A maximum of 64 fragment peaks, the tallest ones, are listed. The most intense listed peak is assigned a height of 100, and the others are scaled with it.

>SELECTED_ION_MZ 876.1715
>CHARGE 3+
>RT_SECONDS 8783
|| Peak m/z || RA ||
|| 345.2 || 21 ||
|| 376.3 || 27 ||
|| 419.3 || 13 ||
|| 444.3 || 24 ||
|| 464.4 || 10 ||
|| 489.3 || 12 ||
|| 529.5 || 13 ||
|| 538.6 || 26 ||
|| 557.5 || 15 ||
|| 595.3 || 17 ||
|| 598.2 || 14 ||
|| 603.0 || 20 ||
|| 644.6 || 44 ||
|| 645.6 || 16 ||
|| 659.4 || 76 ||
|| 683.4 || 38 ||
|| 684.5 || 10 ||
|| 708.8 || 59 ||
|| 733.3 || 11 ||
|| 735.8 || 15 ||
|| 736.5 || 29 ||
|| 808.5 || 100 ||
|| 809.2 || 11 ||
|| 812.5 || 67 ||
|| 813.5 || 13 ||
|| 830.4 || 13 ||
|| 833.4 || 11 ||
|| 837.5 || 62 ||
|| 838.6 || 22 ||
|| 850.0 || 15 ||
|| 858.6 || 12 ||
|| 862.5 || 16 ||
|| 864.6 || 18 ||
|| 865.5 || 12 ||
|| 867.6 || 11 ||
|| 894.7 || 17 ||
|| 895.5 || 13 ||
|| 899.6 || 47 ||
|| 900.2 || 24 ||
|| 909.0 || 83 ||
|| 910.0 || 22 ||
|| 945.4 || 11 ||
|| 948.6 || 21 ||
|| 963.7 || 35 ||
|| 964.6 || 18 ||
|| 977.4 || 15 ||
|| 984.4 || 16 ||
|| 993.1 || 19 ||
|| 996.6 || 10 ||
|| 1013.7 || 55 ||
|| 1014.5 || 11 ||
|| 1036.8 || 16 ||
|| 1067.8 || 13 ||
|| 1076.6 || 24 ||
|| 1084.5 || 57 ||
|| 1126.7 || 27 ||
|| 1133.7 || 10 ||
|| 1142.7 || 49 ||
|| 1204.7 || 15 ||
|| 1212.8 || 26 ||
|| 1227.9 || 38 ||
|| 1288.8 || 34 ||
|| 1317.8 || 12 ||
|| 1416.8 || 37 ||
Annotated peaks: 376.3 y1, 489.3 y2, 683.4 y4, 837.5 y6, 419.3 y6++, 894.7 y7, 1142.7 y20++, 529.5 b3, 1076.6 b8, 1288.8 b10, 1133.7 y20-H2O++, 963.7 b17-H2O++, 684.5 y4 M+1, 838.6 y6 M+1
Match: [TMT6plex]-LSVPATFMLVSLDEGPGPPIK[TMT6plex], very likely
Theoretical neutral mass: 2625.4857 Da
Error: +2.6 ppm
Cleavages seen: 9 of 20
Protein match: Ubiquitin carboxyl-terminal hydrolase 9X (USP9X, Q93008)
Protein positions: 2199-2219
Observed mass: 2625.493 Da
Residues the ladder does not order: S2-V3, P4-M8, L9-V10, S11-E14, P16-G17

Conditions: Sample organism: Homo sapiens. The digest was prepared with trypsin. The instrument in this experiment was Orbitrap Fusion; ions were fragmented by CID. Low-resolution MS/MS; allow 0.5 m/z on fragment masses.